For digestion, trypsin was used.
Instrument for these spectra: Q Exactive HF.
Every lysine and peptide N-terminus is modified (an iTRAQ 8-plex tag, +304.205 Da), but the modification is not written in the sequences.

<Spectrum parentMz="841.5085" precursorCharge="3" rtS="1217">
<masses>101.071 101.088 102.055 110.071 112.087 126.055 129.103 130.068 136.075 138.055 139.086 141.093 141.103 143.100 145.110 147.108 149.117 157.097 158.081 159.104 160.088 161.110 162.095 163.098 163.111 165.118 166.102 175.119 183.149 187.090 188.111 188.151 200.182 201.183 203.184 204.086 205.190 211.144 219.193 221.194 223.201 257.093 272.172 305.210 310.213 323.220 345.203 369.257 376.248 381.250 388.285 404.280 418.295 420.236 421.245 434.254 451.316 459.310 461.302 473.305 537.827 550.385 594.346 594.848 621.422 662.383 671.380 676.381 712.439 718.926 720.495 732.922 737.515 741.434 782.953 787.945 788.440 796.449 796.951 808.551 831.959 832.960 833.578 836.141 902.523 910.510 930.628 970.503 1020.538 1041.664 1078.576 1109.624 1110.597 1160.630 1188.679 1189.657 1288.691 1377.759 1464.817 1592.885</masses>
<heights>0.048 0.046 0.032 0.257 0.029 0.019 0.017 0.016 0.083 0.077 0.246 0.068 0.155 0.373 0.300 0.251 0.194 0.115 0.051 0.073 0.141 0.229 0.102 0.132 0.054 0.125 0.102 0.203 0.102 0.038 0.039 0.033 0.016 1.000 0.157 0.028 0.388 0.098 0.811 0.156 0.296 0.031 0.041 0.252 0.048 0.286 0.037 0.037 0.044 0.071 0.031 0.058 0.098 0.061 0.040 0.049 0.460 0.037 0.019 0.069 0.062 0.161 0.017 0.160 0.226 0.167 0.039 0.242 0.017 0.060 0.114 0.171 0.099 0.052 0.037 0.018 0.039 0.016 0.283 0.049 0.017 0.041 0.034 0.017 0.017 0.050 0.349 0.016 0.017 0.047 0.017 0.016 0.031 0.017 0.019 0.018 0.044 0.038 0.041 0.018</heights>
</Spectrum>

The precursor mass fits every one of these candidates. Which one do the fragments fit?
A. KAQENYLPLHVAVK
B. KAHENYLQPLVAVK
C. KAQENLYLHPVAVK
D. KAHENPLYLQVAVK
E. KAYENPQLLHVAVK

Answer: B, KAHENYLQPLVAVK. In terms of matched b and y ions, the counts are 7 for A, 18 for B, 7 for C, 11 for D and 7 for E.

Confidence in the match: 99%
Matched peaks: y1 451.316; y6 930.628; b8++ 796.951; imm(H) 110.071; tag ion 305.210; b6++ 676.381; y3 621.422; b7++ 732.922; y2 550.385; b5++ 594.848; y4 720.495; b1 737.515; imm(Y) 136.075; internal-PLVA 381.250; b3++ 473.305; b4++ 537.827; b2 808.551; imm(Q) 101.071; internal-PLV 310.213; y7-NH3 1041.664; b7 1464.817; b8-NH3++ 788.440; b1++ 369.257; y5 833.578; imm(E) 102.055; b5 1188.679; b8-H2O++ 787.945; b8 1592.885